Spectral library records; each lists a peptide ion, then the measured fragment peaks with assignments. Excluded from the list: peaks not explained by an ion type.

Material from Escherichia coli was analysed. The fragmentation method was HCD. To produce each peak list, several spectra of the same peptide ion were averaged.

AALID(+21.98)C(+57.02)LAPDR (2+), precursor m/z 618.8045
(112.087 10) <R-NH3 immonium>
(115.087 17) <a2>
(143.082 16) <b2>
(158.092 9) <y1-NH3>
(175.119 100) <y1>
(213.087 4) <int. PD>
(256.166 12) <b3>
(273.120 7) <y2-NH3>
(370.172 8) <y3-NH3>
(387.199 7) <y3>
(458.237 5) <y4>
(506.259 26) <b5>
(547.767 5) <y9^2+>
(583.287 5) <y10^2+>
(609.797 5) <prec-H2O^2+>
(666.286 5) <b6>
(731.349 16) <y6>
(822.415 11) <a8>
(850.417 6) <b8>
(851.326 10) <y7-NH3>
(964.410 10) <y8-NH3>
(1062.490 30) <b10>
(1077.501 5) <y9-NH3>
P(correct): 0.99

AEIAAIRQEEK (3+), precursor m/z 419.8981
(101.072 13) <Q immonium>
(102.056 53) <E immonium>
(129.103 49) <y1-H2O>
(130.087 22) <y1-NH3>
(147.113 33) <y1>
(173.093 100) <a2>
(201.087 56) <b2>
(258.145 19) <y2-H2O>
(276.155 18) <y2>
(296.162 5) <b3-H2O>
(314.172 5) <b3>
(401.725 5) <y6^2+>
(437.243 23) <y7^2+>
(472.763 67) <y8^2+>
(529.305 55) <y9^2+>
(584.821 11) <y10-H2O^2+>
(593.825 11) <y10^2+>
(689.356 9) <y5>
(802.436 11) <y6>
(873.480 25) <y7>
(926.501 4) <y8-H2O>
(927.492 6) <y8-NH3>
(944.517 29) <y8>
P(correct): 0.99

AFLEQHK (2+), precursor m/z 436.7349
(110.070 21) <H immonium>
(120.079 100) <F immonium>
(129.100 40) <y1-H2O>
(130.084 18) <y1-NH3>
(147.111 42) <y1>
(191.115 79) <a2>
(219.110 24) <b2>
(266.158 10) <y2-H2O>
(284.168 20) <y2>
(327.680 12) <y5^2+>
(332.196 7) <b3>
(394.217 6) <y3-H2O>
(401.212 16) <y6^2+>
(412.228 9) <y3>
(508.249 9) <int. LEQH>
(523.261 7) <y4-H2O>
(524.257 5) <y4-H2O isotope>
(541.267 33) <y4>
(636.346 6) <y5-H2O>
(654.349 55) <y5>
(801.421 7) <y6>
P(correct): 0.99